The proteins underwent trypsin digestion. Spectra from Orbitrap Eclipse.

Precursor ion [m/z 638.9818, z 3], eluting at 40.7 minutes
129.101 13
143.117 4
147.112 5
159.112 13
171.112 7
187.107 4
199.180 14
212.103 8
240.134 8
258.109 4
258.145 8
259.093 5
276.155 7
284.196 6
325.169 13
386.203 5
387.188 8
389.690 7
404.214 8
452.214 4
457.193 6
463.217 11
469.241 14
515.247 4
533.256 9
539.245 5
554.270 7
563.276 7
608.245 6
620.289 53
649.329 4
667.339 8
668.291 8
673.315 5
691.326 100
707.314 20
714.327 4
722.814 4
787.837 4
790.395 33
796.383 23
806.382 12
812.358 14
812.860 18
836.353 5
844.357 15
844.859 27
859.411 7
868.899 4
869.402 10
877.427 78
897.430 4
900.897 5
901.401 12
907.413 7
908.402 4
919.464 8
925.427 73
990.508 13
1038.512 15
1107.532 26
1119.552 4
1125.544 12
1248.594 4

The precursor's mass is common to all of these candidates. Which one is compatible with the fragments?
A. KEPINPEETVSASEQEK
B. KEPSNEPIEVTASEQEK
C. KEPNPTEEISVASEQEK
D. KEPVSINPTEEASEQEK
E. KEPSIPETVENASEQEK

Pick C, KEPNPTEEISVASEQEK. b and y ions matched: 13 for A, 7 for B, 20 for C, 7 for D and 7 for E.

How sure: high
Labelled peaks: 147.11 (y1), 276.16 (y2), 404.21 (y3), 533.26 (y4), 620.29 (y5), 691.33 (y6), 790.40 (y7), 877.43 (y8), 990.51 (y9), 1119.55 (y10), 1248.59 (y11), 258.15 (b2), 469.24 (b4), 667.34 (b6), 796.38 (b7), 925.43 (b8), 463.22 (b8++), 1038.51 (b9), 1125.54 (b10), 563.28 (b10++), 129.10 (y1-H2O), 386.20 (y3-H2O), 387.19 (y3-NH3), 515.25 (y4-H2O), 673.32 (y6-H2O), 859.41 (y8-H2O), 240.13 (b2-H2O), 452.21 (b4-NH3), 649.33 (b6-H2O), 325.17 (b6-H2O++), 389.69 (b7-H2O++), 907.41 (b8-H2O), 908.40 (b8-NH3), 1107.53 (b10-H2O), 554.27 (b10-H2O++), 897.43 (a8), 143.12 (int(VA-CO)), 159.11 (int(SV-CO)), 171.11 (int(VA)), 187.11 (int(SV)), 212.10 (int(PN)), 258.11 (int(EQ)), 259.09 (int(EE)), 457.19 (int(PTEE)), 539.25 (int(PNPTE)), 668.29 (int(PNPTEE))